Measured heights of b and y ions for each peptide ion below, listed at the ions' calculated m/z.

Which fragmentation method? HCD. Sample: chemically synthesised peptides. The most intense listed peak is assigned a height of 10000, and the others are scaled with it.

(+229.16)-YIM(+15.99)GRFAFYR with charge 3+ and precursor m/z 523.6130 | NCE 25
175.119 → 6665 <y1>
506.318 → 3333 <b2>
556.288 → 3333 <y4>
616.328 → 6665 <b8^2>
697.860 → 10000 <b9^2>
703.356 → 6665 <y5>

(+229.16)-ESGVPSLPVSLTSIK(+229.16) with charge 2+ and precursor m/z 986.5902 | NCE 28
359.213 → 1100 <b1>
376.276 → 2000 <y1>
446.245 → 500 <b2>
489.360 → 500 <y2>
503.266 → 1100 <b3>
537.342 → 100 <y8^2>
576.392 → 900 <y3>
602.335 → 10000 <b4>
677.440 → 800 <y4>
685.926 → 600 <y11^2>
699.387 → 200 <b5>
786.419 → 600 <b6>
790.524 → 300 <y5>
877.556 → 900 <y6>
899.504 → 3000 <b7>
976.624 → 100 <y7>
1073.677 → 3601 <y8>
1095.625 → 400 <b9>
1182.657 → 200 <b10>
1186.761 → 300 <y9>
1273.793 → 200 <y10>
1295.741 → 200 <b11>
1370.846 → 4399 <y11>
1396.788 → 200 <b12>
1483.821 → 100 <b13>
1526.936 → 200 <y13>
1596.905 → 200 <b14>
1613.968 → 200 <y14>

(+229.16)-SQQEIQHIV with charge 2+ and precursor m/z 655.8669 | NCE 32
231.170 → 400 <y2>
317.202 → 100 <b1>
368.229 → 1300 <y3>
445.261 → 200 <b2>
496.288 → 200 <y4>
540.785 → 10000 <b7^2>
573.319 → 500 <b3>
597.327 → 3000 <b8^2>
702.362 → 3000 <b4>
815.446 → 2700 <b5>
943.505 → 7500 <b6>
1080.564 → 500 <b7>

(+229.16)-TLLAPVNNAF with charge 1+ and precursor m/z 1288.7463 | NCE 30
331.218 → 1300 <b1>
444.302 → 3501 <b2>
465.209 → 200 <y4>
557.386 → 7500 <b3>
628.423 → 10000 <b4>
661.330 → 1500 <y6>
725.476 → 500 <b5>
732.367 → 400 <y7>
824.544 → 900 <b6>
938.587 → 600 <b7>
1052.630 → 600 <b8>
1123.667 → 500 <b9>

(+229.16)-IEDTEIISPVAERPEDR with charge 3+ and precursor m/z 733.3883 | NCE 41
175.119 → 9502 <y1>
290.146 → 4199 <y2>
336.675 → 1300 <y5^2>
343.254 → 2500 <b1>
401.196 → 200 <y6^2>
419.188 → 100 <y3>
436.715 → 200 <y7^2>
472.297 → 2000 <b2>
486.249 → 100 <y8^2>
516.241 → 3301 <y4>
534.775 → 1200 <y9^2>
578.291 → 800 <y10^2>
587.324 → 5298 <b3>
634.833 → 400 <y11^2>
672.342 → 200 <y5>
688.371 → 2800 <b4>
691.375 → 500 <y12^2>
755.897 → 100 <y13^2>
806.420 → 800 <y14^2>
817.414 → 10000 <b5>
863.934 → 200 <y15^2>
928.455 → 200 <y16^2>
930.498 → 2700 <b6>
955.009 → 200 <b15^2>
1012.523 → 300 <b16^2>
1043.582 → 500 <b7>
1068.543 → 200 <y9>
1130.614 → 200 <b8>
1155.575 → 100 <y10>

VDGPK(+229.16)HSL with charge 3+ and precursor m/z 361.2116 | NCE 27
110.071 → 900 <Imm-H>
132.102 → 300 <y1>
215.103 → 700 <b2>
219.134 → 800 <y2>
356.193 → 1100 <y3>
405.755 → 1000 <y5^2>
434.266 → 6699 <y6^2>
491.780 → 10000 <y7^2>
713.451 → 200 <y4>

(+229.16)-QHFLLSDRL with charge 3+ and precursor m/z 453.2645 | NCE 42
120.081 → 10000 <Imm-F>
132.102 → 300 <y1>
248.147 → 1300 <b2^2>
288.203 → 1700 <y2>
302.177 → 600 <y5^2>
321.682 → 400 <b3^2>
358.229 → 7402 <b1>
358.719 → 900 <y6^2>
403.230 → 200 <y3>
490.262 → 3701 <y4>
495.288 → 6499 <b2>
603.346 → 3301 <y5>
642.356 → 400 <b3>
716.430 → 1100 <y6>
863.499 → 200 <y7>